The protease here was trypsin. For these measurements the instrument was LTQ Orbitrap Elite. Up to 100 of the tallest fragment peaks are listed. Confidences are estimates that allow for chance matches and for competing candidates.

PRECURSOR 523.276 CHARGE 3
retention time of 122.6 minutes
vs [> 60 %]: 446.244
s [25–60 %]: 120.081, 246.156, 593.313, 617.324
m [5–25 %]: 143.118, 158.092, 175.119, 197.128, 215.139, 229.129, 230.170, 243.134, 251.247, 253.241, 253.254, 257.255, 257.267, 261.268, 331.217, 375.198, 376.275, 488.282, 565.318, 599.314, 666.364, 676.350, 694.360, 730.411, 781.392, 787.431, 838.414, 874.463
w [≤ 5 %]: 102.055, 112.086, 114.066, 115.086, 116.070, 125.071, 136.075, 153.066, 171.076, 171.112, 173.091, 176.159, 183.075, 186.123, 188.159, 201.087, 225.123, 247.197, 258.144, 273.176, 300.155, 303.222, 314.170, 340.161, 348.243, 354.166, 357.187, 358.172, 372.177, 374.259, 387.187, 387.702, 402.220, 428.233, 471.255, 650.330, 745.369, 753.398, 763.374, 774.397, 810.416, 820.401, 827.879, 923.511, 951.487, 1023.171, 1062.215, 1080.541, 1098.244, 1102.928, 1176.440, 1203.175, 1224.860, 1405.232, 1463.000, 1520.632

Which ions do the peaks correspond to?
175.119	y1
246.156	y2
375.198	y3
488.282	y4
617.324	y5
730.411	y6
787.431	y7
874.463	y8
331.217	b1
446.244	b2
593.313	b3
694.360	b4
781.392	b5
838.414	b6
1080.541	b8
158.092	y1-NH3
229.129	y2-NH3
357.187	y3-H2O
358.172	y3-NH3
471.255	y4-NH3
599.314	y5-H2O
428.233	b2-H2O
676.350	b4-H2O
820.401	b6-H2O
303.222	a1
565.318	a3
666.364	a4
753.398	a5
810.416	a6
143.118	int GI-CO
171.112	int GI
173.091	int EA-CO
183.075	int EA-H2O
201.087	int EA
215.139	int IE-CO
225.123	int IE-H2O
243.134	int IE
258.144	int SGI
300.155	int GIE
314.170	int LEA
354.166	int ELE-H2O
372.177	int ELE
387.187	int SGIE
102.055	immonium E
112.086	immonium R-NH3
120.081	immonium F
230.170	cleaved tag

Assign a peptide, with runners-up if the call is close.
[TMT6plex]-TDFTSGIELEAR
Conf.: high
Competing matches: n/a

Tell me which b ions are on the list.
b1, b2, b3, b4, b5, b6 and b8.

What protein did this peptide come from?
Vitellinogen open beta-sheet domain-containing protein (MGAL_10B011716, A0A8B6HL13), residues 2662 to 2673 (not unique: other genes encoding it, 1).